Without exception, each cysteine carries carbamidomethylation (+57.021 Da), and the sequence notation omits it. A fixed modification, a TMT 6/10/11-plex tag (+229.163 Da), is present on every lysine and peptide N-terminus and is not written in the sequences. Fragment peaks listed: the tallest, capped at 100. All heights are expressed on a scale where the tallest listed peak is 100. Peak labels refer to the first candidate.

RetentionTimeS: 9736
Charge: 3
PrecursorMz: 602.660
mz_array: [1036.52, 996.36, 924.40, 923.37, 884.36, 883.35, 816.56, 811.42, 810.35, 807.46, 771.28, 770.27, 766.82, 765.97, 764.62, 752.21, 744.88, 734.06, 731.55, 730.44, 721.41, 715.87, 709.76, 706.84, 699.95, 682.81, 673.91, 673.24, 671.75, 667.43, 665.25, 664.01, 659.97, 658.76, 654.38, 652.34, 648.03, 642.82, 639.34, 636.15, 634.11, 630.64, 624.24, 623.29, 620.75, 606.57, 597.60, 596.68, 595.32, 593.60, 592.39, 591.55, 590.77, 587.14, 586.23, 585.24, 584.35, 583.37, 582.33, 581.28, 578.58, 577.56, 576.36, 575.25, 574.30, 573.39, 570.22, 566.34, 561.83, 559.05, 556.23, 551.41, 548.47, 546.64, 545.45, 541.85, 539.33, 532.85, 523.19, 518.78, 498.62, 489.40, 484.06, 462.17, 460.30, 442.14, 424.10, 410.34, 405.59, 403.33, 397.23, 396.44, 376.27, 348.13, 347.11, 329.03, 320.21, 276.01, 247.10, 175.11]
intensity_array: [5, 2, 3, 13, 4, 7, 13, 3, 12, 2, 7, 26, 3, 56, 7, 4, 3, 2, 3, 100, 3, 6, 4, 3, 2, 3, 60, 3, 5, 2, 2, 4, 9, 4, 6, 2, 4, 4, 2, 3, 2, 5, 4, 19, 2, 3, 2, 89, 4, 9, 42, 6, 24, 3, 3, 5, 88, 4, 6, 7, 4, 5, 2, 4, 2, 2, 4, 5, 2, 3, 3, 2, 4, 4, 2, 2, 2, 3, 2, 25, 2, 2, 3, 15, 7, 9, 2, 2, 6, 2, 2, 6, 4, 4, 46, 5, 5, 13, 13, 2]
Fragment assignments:
* 175.11 = y1
* 276.01 = y2
* 347.11 = y3
* 442.14 = y7²⁺ or y4-H2O
* 462.17 = b7²⁺
* 518.78 = b8²⁺
* 592.39 = b9²⁺
* 596.68 = p-H2O³⁺
* 623.29 = y5
* 652.34 = b4
* 673.91 = b10²⁺
* 730.44 = b11²⁺
* 765.97 = b12²⁺
* 770.27 = y6
* 771.28 = y6 iso1
* 810.35 = b6
* 811.42 = b6 iso1
* 816.56 = b13²⁺
* 883.35 = y7
* 884.36 = y7 iso1
* 923.37 = b7
* 924.40 = b7 iso1
* 996.36 = y8
* 1036.52 = b8
Peptide: TFSSSALLM(+15.99)YLATR
Est. probability: 99%
Close rivals: none found
Mods: oxidation on M9
Chemical formula: C78[13C]4H133N18[15N]O24S
Calculated monoisotopic mass: 1804.9596 Da
Bonds covered: 9 of 13
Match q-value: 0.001
Organism: Homo sapiens

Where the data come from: organism=Homo sapiens. Protein digestion was performed with trypsin. Mass spectrometer Orbitrap Fusion, fragmentation CID. Fragment masses are of low resolution, good to about 0.5 m/z.